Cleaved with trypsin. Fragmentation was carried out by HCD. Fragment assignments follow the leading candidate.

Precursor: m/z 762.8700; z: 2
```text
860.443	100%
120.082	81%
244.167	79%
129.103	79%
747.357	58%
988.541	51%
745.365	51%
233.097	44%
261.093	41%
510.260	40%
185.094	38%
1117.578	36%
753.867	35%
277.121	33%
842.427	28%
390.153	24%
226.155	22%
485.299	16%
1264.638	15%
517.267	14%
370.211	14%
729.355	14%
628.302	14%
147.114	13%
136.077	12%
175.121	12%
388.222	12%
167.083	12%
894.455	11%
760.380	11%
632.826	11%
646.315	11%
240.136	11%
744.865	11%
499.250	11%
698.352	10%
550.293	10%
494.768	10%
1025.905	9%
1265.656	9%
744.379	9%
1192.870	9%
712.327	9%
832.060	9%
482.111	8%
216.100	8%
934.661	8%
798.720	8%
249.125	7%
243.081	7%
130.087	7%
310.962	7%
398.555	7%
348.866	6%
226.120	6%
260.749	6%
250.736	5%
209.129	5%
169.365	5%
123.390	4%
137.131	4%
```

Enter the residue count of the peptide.
Its length is 13 residues.

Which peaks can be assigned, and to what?
imm. F 120.082 | y1-H2O 129.103 | y1-NH3 130.087 | y1 147.114 | int SP-H2O 167.083 | int SP 185.094 | y2-H2O 226.155 | a2 233.097 | b2-H2O 243.081 | y2 244.167 | int FE-CO 249.125 | b2 261.093 | int FE 277.121 | y4-H2O 370.211 | y4 388.222 | b3-H2O 390.153 | y9++ 494.768 | y5-H2O 499.250 | y5 517.267 | y10-H2O++ 550.293 | y6-H2O 628.302 | y11++ 632.826 | y6 646.315 | y12++ 698.352 | y7-H2O 729.355 | y7 747.357 | precursor-H2O++ 753.867 | b6-H2O 760.380 | y8-H2O 842.427 | y8 860.443 | y9 988.541 | y10 1117.578 | y11 1264.638

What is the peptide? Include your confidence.
EMFEKLTEEGSPK
Certainty: 0.99
Could also be: none found